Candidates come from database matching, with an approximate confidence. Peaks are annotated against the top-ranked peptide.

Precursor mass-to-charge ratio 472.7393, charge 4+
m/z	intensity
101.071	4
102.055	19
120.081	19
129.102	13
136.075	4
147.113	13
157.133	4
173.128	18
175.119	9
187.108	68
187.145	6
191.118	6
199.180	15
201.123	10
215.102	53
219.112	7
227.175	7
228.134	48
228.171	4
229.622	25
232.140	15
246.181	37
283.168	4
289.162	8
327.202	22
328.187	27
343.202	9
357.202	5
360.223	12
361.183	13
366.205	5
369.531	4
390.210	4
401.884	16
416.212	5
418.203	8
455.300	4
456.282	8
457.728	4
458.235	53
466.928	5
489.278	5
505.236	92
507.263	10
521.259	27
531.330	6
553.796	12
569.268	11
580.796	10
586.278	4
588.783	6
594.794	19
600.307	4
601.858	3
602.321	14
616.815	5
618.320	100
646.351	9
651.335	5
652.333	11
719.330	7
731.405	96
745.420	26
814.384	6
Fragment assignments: {"immonium Q": 101.071, "immonium E": 102.055, "immonium F": 120.081, "y1": 175.119, "a2": 191.118, "b2": 219.112, "y4 2+": 229.622, "y2": 232.140, "y3": 361.183, "y4": 458.235, "b9 2+": 521.259, "y5-H2O": 569.268, "b10-NH3 2+": 586.278, "b10 2+": 594.794, "b11 2+": 651.335, "b7": 814.384}
Peptide call: FAEKNSHQVFLEPEGR
Conf.: 0.99
Calculated monoisotopic mass: 1886.9275 Da
Mass error: +0.3 ppm
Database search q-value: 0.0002
From protein: tRNA uridine 5-carboxymethylaminomethyl modification enzyme MnmG (mnmG, B2UQB0)
Species: Akkermansia muciniphila

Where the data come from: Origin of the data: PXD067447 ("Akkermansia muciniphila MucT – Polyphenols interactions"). Source organism: Akkermansia muciniphila ATCC BAA-835. Sample details: strain: MucT (ATCC BAA-835); material: cells; medium: basal medium; treatment: vehicle control; time: 12 h. Cleavage enzyme: trypsin. Mass spectrometer Orbitrap Exploris 480, fragmentation HCD.